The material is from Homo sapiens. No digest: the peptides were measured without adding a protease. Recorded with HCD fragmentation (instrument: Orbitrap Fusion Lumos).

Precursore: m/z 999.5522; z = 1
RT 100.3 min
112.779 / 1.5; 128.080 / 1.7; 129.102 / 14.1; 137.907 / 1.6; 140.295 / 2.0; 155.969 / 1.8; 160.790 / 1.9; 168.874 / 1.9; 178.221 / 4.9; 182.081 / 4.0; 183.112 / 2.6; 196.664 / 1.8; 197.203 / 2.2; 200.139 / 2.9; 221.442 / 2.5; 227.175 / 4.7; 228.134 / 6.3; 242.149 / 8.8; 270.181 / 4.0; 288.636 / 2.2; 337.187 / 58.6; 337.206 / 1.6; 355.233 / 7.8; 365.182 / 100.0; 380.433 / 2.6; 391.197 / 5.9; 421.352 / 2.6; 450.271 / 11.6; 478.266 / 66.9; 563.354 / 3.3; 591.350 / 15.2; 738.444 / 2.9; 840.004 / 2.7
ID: (-17.03)-QPGVLIQVY, 98%
Calculated mass: 998.5437 Da | Share of listed intensity explained: 85% | Bond coverage: 4 of 8
Assigned peaks:
- y(1), 182.081
- int. QV-CO, 200.139
- int. LI, 227.175
- int. QV, 228.134
- int. IQ, 242.149
- int. GVL, 270.181
- a(4), 337.187
- int. LIQ, 355.233
- b(4), 365.182
- y(3)-H2O, 391.197
- a(5), 450.271
- b(5), 478.266
- a(6), 563.354
- b(6), 591.350